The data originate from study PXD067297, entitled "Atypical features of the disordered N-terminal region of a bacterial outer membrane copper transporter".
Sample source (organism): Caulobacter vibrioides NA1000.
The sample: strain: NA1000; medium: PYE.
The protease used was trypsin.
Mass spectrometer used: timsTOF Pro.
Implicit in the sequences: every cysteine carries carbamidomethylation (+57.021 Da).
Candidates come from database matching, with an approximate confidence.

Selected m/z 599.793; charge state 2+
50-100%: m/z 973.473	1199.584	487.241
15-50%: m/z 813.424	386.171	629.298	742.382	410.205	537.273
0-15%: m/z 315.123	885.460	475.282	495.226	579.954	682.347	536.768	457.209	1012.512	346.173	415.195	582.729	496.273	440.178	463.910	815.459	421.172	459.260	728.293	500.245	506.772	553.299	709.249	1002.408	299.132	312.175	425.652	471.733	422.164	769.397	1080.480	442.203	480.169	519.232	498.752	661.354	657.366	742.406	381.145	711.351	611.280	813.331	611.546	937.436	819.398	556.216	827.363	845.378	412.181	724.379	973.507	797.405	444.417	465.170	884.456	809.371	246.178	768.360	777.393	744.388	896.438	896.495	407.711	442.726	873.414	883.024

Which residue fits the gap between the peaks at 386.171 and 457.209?
The match is alanine (A): gap 71.038, residue mass 71.037.

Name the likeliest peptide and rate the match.
DAQAALQ[Deamidated]STHR
Probability: 98%

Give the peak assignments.
y2 312.18
b4 386.17
b5-NH3 440.18
y8(2+) 442.73
b5 457.21
y5-H2O 611.28
y5 629.30
y6-H2O 724.38
y6 742.38
b8-H2O 768.36
y7 813.42
y8 884.46
y9 1012.51

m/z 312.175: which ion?
Ion y2 is the peak at m/z 312.175: the last 2 residues (HR), charge 1+.